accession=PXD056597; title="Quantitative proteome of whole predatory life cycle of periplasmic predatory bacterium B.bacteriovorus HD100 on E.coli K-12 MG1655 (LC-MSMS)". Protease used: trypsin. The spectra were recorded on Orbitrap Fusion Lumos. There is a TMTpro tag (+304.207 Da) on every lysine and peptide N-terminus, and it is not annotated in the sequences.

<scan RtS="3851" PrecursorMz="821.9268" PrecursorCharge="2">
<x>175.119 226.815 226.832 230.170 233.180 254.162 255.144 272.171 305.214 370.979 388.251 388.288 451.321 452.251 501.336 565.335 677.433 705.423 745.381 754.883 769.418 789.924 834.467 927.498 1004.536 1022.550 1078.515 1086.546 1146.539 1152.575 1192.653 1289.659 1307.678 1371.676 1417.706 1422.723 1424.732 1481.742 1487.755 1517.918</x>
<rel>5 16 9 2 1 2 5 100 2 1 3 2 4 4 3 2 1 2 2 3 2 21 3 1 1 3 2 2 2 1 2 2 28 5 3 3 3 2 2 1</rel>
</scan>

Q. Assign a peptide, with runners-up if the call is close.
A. M(ox)LGFESTIGDPR [secure]

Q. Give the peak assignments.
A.
m/z 175.119: y1
m/z 272.171: y2
m/z 745.381: y7
m/z 1078.515: y10
m/z 452.251: b1
m/z 565.335: b2
m/z 769.418: b4
m/z 1086.546: b7
m/z 1371.676: b10
m/z 254.162: y2-H2O
m/z 255.144: y2-NH3
m/z 501.336: b2-CH4SO
m/z 705.423: b4-CH4SO
m/z 834.467: b5-CH4SO
m/z 1022.550: b7-CH4SO
m/z 1192.653: b9-CH4SO
m/z 1307.678: b10-CH4SO
m/z 789.924: precursor-CH4SO 2+
m/z 305.214: tag ion

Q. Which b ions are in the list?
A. b1, b2, b4, b7 and b10.